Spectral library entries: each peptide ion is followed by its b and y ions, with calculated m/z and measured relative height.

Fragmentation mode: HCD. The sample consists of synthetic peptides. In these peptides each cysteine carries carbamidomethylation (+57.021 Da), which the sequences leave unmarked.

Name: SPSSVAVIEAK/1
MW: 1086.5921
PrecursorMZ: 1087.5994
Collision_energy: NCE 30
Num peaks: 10
218.1499 200 y2
458.2245 190 b5
460.2766 480 y4
529.2617 929 b6
559.3450 270 y5
628.3301 999 b7
630.3821 320 y6
741.4141 460 b8
870.4567 220 b9
941.4938 240 b10

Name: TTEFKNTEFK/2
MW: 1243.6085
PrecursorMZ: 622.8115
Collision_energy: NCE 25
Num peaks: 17
147.1128 270 y1
203.1026 330 b2
294.1812 999 y2
332.1452 200 b3
457.2425 70 y7^2+
479.2137 70 b4
521.7639 629 y8^2+
524.2715 50 y4
572.2877 420 y9^2+
607.3086 50 b5
638.3144 350 y5
766.4094 350 y6
822.3992 50 b7
913.4778 689 y7
951.4418 699 b8
1042.5204 619 y8
1098.5103 270 b9

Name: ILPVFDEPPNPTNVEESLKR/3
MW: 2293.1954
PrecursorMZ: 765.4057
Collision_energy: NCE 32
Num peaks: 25
175.1190 90 y1
227.1754 110 b2
324.2282 20 b3
430.7455 20 y7^2+
487.7669 30 y8^2+
503.3300 50 y4
538.2908 20 y9^2+
586.8171 160 y10^2+
632.3726 70 y5
643.8386 20 y11^2+
692.3650 90 y12^2+
740.8914 999 y13^2+
761.4152 170 y6
805.4127 40 y14^2+
860.4836 90 y7
862.9261 40 y15^2+
936.4603 160 y16^2+
974.5266 180 y8
985.9945 20 y17^2+
1034.5209 80 y18^2+
1075.5742 50 y9
1172.6270 250 y10
1286.6699 30 y11
1383.7227 70 y12
1480.7754 70 y13

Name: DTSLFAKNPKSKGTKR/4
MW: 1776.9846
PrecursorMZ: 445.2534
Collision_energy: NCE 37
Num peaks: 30
175.1190 649 y1
202.6344 20 y3^2+
217.0819 340 b2
231.1452 50 y4^2+
295.1927 60 y5^2+
301.1908 70 y8^3+
303.2139 80 y2
304.1139 40 b3
338.7086 140 y6^2+
339.2051 80 y9^3+
381.9034 120 y10^3+
402.7561 190 y7^2+
404.2616 60 y3
405.5825 200 y11^3+
451.2825 819 y8^2+
454.6053 659 y12^3+
461.2831 569 y4
492.2999 150 y13^3+
508.3040 649 y9^2+
521.3106 70 y14^3+
572.3515 569 y10^2+
589.3780 340 y5
607.8701 999 y11^2+
676.4100 959 y6
681.4042 849 y12^2+
737.9463 30 y13^2+
804.5050 130 y7
901.5578 759 y8
1015.6007 180 y9
1143.6957 20 y10

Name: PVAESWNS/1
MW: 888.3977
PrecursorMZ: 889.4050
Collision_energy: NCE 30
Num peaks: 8
197.1284 699 b2
220.0928 120 y2
268.1656 809 b3
397.2082 999 b4
406.1721 100 y3
484.2402 659 b5
670.3195 180 b6
784.3624 170 b7

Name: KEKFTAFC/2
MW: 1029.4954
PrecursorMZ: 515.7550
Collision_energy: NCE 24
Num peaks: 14
179.0485 999 y1
258.1448 30 b2
326.1169 370 y2
386.2398 50 b3
397.1540 60 y3
426.7343 100 b7^2+
498.2017 30 y4
533.3082 50 b4
634.3559 60 b5
645.2701 50 y5
705.3930 230 b6
773.3651 90 y6
852.4614 679 b7
902.4077 210 y7

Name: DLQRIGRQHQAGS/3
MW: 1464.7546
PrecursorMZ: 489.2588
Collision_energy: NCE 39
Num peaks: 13
106.0499 170 y1
163.0713 120 y2
229.1183 30 b2
234.1084 10 y3
484.2752 150 b8^2+
513.2780 30 b4
552.8047 999 b9^2+
555.2997 10 y10^2+
616.8340 200 b10^2+
619.3290 50 y11^2+
652.3525 30 b11^2+
680.8633 40 b12^2+
967.5432 20 b8

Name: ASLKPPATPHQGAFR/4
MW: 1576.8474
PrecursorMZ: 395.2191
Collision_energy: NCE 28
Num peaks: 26
159.0764 60 b2
175.1190 40 y1
297.6841 20 b6^2+
322.1874 10 y2
358.1854 100 y6^2+
361.1894 20 y10^3+
393.5403 220 y11^3+
395.8840 20 b12^3+
400.2554 10 b4
406.7117 150 y7^2+
436.2387 70 y12^3+
450.2459 90 y4
457.2356 40 y8^2+
492.7541 30 y9^2+
497.3082 30 b5
502.9440 80 y14^3+
541.2805 250 y10^2+
578.3045 130 y5
589.8069 999 y11^2+
653.8544 30 y12^2+
665.3981 20 b7
715.3634 40 y6
812.4162 110 y7
913.4639 20 y8
984.5010 20 y9
1081.5537 40 y10

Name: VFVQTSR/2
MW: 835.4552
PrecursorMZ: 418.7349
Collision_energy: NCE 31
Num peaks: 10
175.1190 50 y1
246.1323 10 y4^2+
247.1441 300 b2
262.1510 30 y2
295.6665 30 y5^2+
346.2125 10 b3
363.1987 160 y3
491.2572 430 y4
590.3256 999 y5
737.3940 360 y6

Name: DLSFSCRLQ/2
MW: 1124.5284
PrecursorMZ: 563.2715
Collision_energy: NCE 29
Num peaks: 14
147.0764 262 y1
229.1183 880 b2
260.1605 71 y2
316.1503 428 b3
332.1658 71 y5^2+
405.7000 143 y6^2+
416.2616 95 y3
449.2160 166 y7^2+
576.2922 285 y4
663.3243 999 y5
810.3927 476 y6
866.3825 48 b7
897.4247 856 y7
979.4666 48 b8

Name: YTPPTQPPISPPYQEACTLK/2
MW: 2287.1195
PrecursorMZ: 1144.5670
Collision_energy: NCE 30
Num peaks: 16
260.1969 10 y2
521.2752 20 y4
592.3123 20 y5
688.3301 180 b6
752.3792 20 y13^2+
785.3828 10 b7
800.9056 160 y14^2+
963.9851 10 y17^2+
995.5197 10 b9
1012.5115 999 y18^2+
1082.5516 20 b10
1109.5295 10 y9
1206.5823 120 y10
1293.6144 40 y11
1503.7512 30 y13
1600.8040 190 y14

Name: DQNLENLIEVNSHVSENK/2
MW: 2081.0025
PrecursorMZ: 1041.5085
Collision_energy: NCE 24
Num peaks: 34
147.1128 29 y1
244.0928 300 b2
261.1557 243 y2
358.1357 442 b3
390.1983 86 y3
471.2198 400 b4
477.2303 557 y4
576.2988 200 y5
600.2624 228 b5
713.3577 214 y6
714.3053 128 b6
741.8810 43 y13^2+
800.3897 214 y7
806.4023 71 y14^2+
827.3893 599 b7
862.9443 100 y15^2+
911.4343 71 b16^2+
914.4326 571 y8
919.9658 214 y16^2+
940.4734 228 b8
968.4557 43 b17^2+
983.9951 157 y17^2+
1013.5010 514 y9
1069.5160 114 b9
1142.5437 999 y10
1168.5845 128 b10
1255.6277 657 y11
1368.7118 214 y12
1482.7546 328 y13
1506.7183 57 b13
1605.7867 157 b14
1611.7972 228 y14
1724.8813 29 y15
1821.8613 43 b16

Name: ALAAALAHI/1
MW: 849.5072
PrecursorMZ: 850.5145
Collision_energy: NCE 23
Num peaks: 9
269.1608 719 y2
340.1979 360 y3
398.2398 160 b5
453.2820 190 y4
511.3239 390 b6
524.3191 140 y5
582.3610 559 b7
666.3933 110 y7
719.4199 999 b8

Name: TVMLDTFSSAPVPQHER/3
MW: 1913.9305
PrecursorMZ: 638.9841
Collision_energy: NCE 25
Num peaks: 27
175.1190 30 y1
201.1234 519 b2
304.1616 30 y2
332.1638 150 b3
333.6695 90 y5^2+
431.7301 80 y7^2+
441.2205 30 y3
445.2479 20 b4
467.2487 20 y8^2+
510.7647 30 y9^2+
554.2807 80 y10^2+
560.2748 20 b5
627.8149 70 y11^2+
661.3225 20 b6
666.3318 390 y5
678.3387 120 y12^2+
735.8522 370 y13^2+
765.4002 20 y6
792.3943 340 y14^2+
808.3909 10 b7
857.9145 999 y15^2+
862.4530 450 y7
907.4487 10 y16^2+
933.4901 70 y8
1020.5221 60 y9
1107.5542 80 y10
1254.6226 10 y11